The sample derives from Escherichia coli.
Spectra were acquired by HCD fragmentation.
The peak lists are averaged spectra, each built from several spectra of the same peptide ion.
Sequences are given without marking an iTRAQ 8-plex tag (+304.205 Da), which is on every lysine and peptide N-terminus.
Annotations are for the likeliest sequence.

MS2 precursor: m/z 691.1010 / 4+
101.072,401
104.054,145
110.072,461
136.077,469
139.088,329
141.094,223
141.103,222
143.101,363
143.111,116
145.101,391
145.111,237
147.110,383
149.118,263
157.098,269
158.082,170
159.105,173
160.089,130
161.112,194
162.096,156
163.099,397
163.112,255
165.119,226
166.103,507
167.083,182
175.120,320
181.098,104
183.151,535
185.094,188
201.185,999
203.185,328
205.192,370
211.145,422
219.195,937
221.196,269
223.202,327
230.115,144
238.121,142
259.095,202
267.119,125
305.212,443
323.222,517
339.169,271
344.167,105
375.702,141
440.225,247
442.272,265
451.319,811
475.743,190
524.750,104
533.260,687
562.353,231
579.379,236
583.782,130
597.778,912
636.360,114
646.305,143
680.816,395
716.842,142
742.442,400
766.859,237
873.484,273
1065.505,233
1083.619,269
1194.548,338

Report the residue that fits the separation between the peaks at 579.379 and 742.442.
A difference of 163.063 is observed; it matches tyrosine (Y), residue mass 163.063.

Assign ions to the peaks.
101.072: imm Q
104.054: imm M
110.072: imm H
136.077: imm Y
305.212: cleaved tag
375.702: b4(2+)
440.225: b5(2+)
442.272: b1
451.319: y1
475.743: b6(2+)
533.260: b7(2+)
562.353: y2-NH3
579.379: y2
597.778: b8(2+)
636.360: b3
646.305: b9(2+)
680.816: b10-H2O(2+)
742.442: y3
766.859: b12-H2O(2+)
873.484: y4
1065.505: b7
1083.619: y6
1194.548: b8

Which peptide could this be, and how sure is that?
1) HGHNEADEPSATQPLMYQK (confidence 99%)

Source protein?
2-oxoglutarate dehydrogenase E1 component (sucA, P0AFG3), residues 458 to 476.